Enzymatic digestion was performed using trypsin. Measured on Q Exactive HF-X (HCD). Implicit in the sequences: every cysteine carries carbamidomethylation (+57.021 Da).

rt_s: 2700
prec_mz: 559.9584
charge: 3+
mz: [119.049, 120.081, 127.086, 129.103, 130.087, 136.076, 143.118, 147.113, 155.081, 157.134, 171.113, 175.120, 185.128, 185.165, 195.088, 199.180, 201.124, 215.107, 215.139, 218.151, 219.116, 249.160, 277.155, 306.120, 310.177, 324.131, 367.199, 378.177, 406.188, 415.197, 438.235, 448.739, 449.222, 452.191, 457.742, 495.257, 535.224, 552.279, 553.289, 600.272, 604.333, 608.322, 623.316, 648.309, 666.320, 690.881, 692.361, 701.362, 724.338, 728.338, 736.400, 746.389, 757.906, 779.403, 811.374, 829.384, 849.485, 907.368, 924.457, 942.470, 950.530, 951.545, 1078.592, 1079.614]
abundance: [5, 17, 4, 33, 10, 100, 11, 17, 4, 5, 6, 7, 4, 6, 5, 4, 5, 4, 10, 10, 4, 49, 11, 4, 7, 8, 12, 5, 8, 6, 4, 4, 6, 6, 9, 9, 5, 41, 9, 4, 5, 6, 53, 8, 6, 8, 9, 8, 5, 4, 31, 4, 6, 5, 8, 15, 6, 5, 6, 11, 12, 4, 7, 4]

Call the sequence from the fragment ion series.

Precursor: m/z 559.9584; charge: 3+; neutral mass: 1676.853 Da.

Starting from water plus a proton (19.018), the y series reads from the C-terminus:
y1 147.113: +128.095 = K
y2 310.177: +163.064 = Y
y3 367.199: +57.022 = G
y4 438.235: +71.036 = A
y5 495.257: +57.022 = G
y6 552.279: +57.022 = G
y7 623.316: +71.037 = A
y8 736.400: +113.084 = L/I
y9 849.485: +113.085 = L/I
y10 950.530: +101.045 = T
y11 1078.592: +128.062 = Q
Whole peptide (MH+) minus the last y ion: 599.27 = a gap (residues unknown)

b ladder, read from the N-terminal end, beginning with a proton (1.007):
b2 277.155: +276.148 = a gap consistent with L/I + Y
b ion 728.338: +451.183 = a gap (residues unknown)
b ion 829.384: +101.046 = T
b ion 942.470: +113.086 = L/I

The complement of y 1078.592 lies 323.12 from b 277.155: a gap consistent with H + W

Result: [gap 276.148][gap 323.12]QTLLAGGAGYK, incomplete where a mass is shown. L = Leu or Ile.

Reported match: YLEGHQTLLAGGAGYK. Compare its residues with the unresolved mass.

The gap of 276.148 is YL, calculated 276.147.
The gap of 323.12 is EGH, calculated 323.123.
The whole peptide comes to 1676.852 Da, against 1676.853 measured.

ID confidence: high
Identified fragments: 136.076 = imm(Y) | 623.316 = y7 | 249.160 = a2 | 552.279 = y6 | 129.103 = y1-H2O | 736.400 = y8 | 147.113 = y1 | 829.384 = b7 | 367.199 = y3 | 950.530 = y10 | 277.155 = b2 | 942.470 = b8 | 215.139 = internal TL | 130.087 = y1-NH3 | 495.257 = y5 | 692.361 = y14-H2O^2 | 406.188 = b7-H2O^2 | 701.362 = y14^2 | 811.374 = b7-H2O | 324.131 = internal EGH | 310.177 = y2 | 1078.592 = y11 | 849.485 = y9 | 924.457 = b8-H2O | 452.191 = internal EGHQ | 415.197 = b7^2 | 757.906 = y15^2 | 157.134 = internal LA-CO | 195.088 = internal GH | 728.338 = b6 | 185.128 = internal LA | 306.120 = internal EGH-H2O | 438.235 = y4